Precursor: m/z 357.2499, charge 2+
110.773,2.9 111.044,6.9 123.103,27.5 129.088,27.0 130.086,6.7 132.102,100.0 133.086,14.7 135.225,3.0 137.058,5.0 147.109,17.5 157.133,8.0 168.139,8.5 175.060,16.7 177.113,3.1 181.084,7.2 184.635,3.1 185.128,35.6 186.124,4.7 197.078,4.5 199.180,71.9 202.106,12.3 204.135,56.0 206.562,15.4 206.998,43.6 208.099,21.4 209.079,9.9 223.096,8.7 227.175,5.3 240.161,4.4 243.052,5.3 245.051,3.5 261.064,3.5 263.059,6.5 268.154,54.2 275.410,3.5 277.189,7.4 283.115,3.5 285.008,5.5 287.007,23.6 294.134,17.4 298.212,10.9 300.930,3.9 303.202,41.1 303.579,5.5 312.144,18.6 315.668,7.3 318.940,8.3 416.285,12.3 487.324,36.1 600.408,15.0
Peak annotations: y2 (204.135); y3 (303.202); y4 (416.285); y5 (487.324); y6 (600.408); b2 (227.175); b3 (298.212); y1-NH3 (130.086); y2-H2O (186.124); a2 (199.180)
Top hit: IIALVGK
Probability correct: 99%
Not ruled out: n/a
Mods: none | Chemical formula: C34H64N8O8 | Theoretical neutral mass: 712.4847 Da | Matched intensity: 31% | Bond coverage: 5 of 6 | Protein match: Uncharacterized HTH-type transcriptional regulator PF0864 (PF0864, Q8U2H1) | Order not fixed by the main ion series: G6-K7

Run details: The sample is from Pyrococcus furiosus. Sample details: strain: HisOnly; material: His-tag affinity eluate from cell lysate; genotype: plasmid expressing 6xHis-tag only; treatment: pulldown bait: His-tag only (control); time: 12 hours growth; medium: half-strength SME with yeast extract, peptone, pyruvate; setting: 95 °C, anaerobic. For digestion, trypsin was used. The instrument in this experiment was Q Exactive HF.